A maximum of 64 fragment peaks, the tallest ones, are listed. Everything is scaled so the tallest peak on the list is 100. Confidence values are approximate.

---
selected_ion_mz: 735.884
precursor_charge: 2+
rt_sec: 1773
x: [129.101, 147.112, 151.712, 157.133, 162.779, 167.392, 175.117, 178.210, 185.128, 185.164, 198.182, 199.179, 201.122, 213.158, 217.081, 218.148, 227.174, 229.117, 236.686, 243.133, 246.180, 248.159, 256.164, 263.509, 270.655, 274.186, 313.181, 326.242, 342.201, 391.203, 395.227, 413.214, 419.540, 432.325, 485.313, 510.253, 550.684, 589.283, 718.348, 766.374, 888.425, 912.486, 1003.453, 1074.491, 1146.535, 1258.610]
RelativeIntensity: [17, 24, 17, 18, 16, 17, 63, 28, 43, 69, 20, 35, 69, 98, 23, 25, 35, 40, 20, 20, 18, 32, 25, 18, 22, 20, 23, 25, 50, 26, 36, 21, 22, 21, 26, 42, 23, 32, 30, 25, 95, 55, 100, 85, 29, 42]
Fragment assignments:
  175.117 y1 +R
  589.283 y4 +YNH
  888.425 y7 +GEI
  1003.453 y8 +N(+0.98)
  1074.491 y9 +A
  1258.610 y11 +LA
  213.158 b2 +LV
  326.242 b3 +L
  185.164 a2
  256.164 LAA internal
Interpretation: LVLAAN(+0.98)GEIYNHR - 99%
Chemical formula: C65H103N19O20
Theoretical neutral mass: 1469.7627 Da
Share of listed intensity explained: 39%
Bonds covered: 7 of 12
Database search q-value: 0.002
Protein: asparagine synthase (glutamine-hydrolyzing) (Fjoh_2251, A5FHN9)
Location: 70-82
Precursor neutral mass: 1469.753 Da

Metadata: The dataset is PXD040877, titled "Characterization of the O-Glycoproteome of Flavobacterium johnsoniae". The sample comes from Flavobacterium johnsoniae UW101. Sample details: strain: UW101; material: soluble fraction; extract: SDS-PAGE gel bands, trypsin digest. The protease used was trypsin. MS used: Orbitrap Fusion Lumos.